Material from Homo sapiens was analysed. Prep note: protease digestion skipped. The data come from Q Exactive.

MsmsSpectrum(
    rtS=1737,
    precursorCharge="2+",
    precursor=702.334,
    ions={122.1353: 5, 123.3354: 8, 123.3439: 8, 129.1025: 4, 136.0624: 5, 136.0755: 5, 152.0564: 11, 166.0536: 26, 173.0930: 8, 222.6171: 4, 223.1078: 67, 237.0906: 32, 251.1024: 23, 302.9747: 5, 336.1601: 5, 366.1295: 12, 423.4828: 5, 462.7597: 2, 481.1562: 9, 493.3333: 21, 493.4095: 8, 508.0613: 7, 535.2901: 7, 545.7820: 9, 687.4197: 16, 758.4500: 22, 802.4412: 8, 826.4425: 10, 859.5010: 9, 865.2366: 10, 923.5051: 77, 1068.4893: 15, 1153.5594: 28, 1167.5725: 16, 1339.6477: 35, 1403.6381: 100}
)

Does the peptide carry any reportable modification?
Yes. What should be reported: oxidation on M12.

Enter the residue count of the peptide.
Its length is 12 residues.

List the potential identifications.
  SYDDPYKKAVAM(+15.99), probability 0.99

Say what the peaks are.
y(1) = 166.05, y(2) = 237.09, y(3) = 336.16, y(5) = 535.29, y(7) = 826.44, y(8) = 923.51, y(10) = 1153.56, b(2) = 251.10, b(3) = 366.13, b(4) = 481.16, b(9) = 1068.49, b(10) = 1167.57, y(2)-CH4SO = 173.09, y(8)-CH4SO = 859.50, a(2) = 223.11, int. PYKKAV = 687.42, imm. Y = 136.08

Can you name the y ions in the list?
y1, y2, y3, y5, y7, y8 and y10.